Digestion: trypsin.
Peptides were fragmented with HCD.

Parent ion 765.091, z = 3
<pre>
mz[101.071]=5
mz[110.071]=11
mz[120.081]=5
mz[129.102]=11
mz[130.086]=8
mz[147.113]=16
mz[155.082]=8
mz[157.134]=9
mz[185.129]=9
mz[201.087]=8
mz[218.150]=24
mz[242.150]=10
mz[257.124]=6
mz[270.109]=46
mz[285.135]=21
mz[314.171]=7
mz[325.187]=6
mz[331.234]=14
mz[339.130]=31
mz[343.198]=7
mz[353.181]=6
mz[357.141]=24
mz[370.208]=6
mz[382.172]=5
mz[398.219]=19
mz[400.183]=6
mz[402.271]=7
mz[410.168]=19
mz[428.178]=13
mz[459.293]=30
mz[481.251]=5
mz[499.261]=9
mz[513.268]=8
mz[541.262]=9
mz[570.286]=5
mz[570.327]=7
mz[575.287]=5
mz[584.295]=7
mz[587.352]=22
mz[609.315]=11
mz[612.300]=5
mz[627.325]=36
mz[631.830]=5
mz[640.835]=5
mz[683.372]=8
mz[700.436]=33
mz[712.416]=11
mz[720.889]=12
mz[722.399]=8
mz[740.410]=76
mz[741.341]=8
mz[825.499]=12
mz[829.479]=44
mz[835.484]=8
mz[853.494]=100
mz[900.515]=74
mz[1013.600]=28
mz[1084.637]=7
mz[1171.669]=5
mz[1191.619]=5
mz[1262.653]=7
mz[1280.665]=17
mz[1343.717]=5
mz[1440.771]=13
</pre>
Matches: {"FHLTQILPGDSALAELQGAIAK": "99%"}
Modifications: none; Monoisotopic mass: 2292.2478 Da; Share of listed intensity explained: 88%; Observed mass: 2292.251 Da; Stretches of unproven order: F1-H2, T4-Q5, G9-D10
Fragment matches: y1 at 147.113; y2 at 218.150; y3 at 331.234; y4 at 402.271; y5 at 459.293; y6 at 587.352; y7 at 700.436; y8 at 829.479; y9 at 900.515; y10 at 1013.600; y11 at 1084.637; y12 at 1171.669; y14 at 1343.717; y15 at 1440.771; y15^2+ at 720.889; b2 at 285.135; b3 at 398.219; b5 at 627.325; b6 at 740.410; b7 at 853.494; b12 at 1280.665; b12^2+ at 640.835; y1-18 at 129.102; y1-17 at 130.086; y6-17 at 570.327; b5-18 at 609.315; b6-18 at 722.399; b7-18 at 835.484; b11-18 at 1191.619; b12-18 at 1262.653; b12-18^2+ at 631.830; a6 at 712.416; a7 at 825.499; PG internal at 155.082; AL-28 internal at 157.134; AL internal at 185.129; AE internal at 201.087; QI internal at 242.150; QGA internal at 257.124; PGD internal at 270.109; LAE internal at 314.171; LTQ-18 internal at 325.187; LTQ internal at 343.198; PGDS internal at 357.141; LQGA internal at 370.208; PGDSA internal at 428.178; PGDSAL internal at 541.262; imm Q at 101.071; imm H at 110.071; imm F at 120.081